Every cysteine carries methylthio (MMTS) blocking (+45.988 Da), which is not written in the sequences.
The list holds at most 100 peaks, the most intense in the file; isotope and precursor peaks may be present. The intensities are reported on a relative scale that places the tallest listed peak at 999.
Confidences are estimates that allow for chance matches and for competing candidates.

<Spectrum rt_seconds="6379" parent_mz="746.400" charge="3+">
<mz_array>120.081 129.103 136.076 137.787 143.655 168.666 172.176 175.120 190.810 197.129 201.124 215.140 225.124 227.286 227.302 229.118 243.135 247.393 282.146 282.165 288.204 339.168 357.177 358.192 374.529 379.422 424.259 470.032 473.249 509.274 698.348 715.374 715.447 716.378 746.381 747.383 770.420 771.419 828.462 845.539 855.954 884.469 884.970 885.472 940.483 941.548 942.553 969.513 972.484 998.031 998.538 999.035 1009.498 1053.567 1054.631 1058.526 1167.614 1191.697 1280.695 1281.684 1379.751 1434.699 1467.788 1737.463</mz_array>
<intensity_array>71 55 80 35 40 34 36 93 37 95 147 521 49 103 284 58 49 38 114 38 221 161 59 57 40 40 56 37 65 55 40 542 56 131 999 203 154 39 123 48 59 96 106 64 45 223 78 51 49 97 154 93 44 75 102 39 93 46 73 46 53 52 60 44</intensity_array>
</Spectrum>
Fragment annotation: 175.120 -> y1, 288.204 -> y2, 715.374 -> y6, 358.192 -> y6(2+), 828.462 -> y7, 941.548 -> y8, 1054.631 -> y9, 1191.697 -> y10, 1379.751 -> y12, 855.954 -> y15(2+), 884.469 -> y16(2+), 969.513 -> y18(2+), 998.031 -> y19(2+), 243.135 -> b2, 357.177 -> b4, 698.348 -> y6-NH3, 225.124 -> b2-H2O, 282.146 -> b3-H2O, 339.168 -> b4-H2O, 509.274 -> b6-H2O, 215.140 -> a2, 201.124 -> internal LS, 229.118 -> internal DL, 716.378 -> y6 iso1, 884.970 -> y16(2+) iso1, 885.472 -> y16(2+) iso2, 942.553 -> y8 iso1, 998.538 -> y19(2+) iso1, 999.035 -> y19(2+) iso2
Sequences that fit:
1. EIGGLGMLSMGHILIPQSDLR (0.99)
Modified residues: none | Calculated monoisotopic mass: 2236.1708 Da | Share of listed intensity explained: 52% | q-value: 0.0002 | Neutral mass: 2236.178 Da | Order taken from the database: E1-I2, M7-S9, M10-G11, P16-D19

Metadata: This one is from Arabidopsis thaliana. The sample: strain: Col-0; material: seedlings, 7-day-old; extract: streptavidin pull-down of biotinylated proteins, on-bead trypsin digest. The protease used was trypsin. Acquisition details: instrument Orbitrap Exploris 480, fragmentation HCD.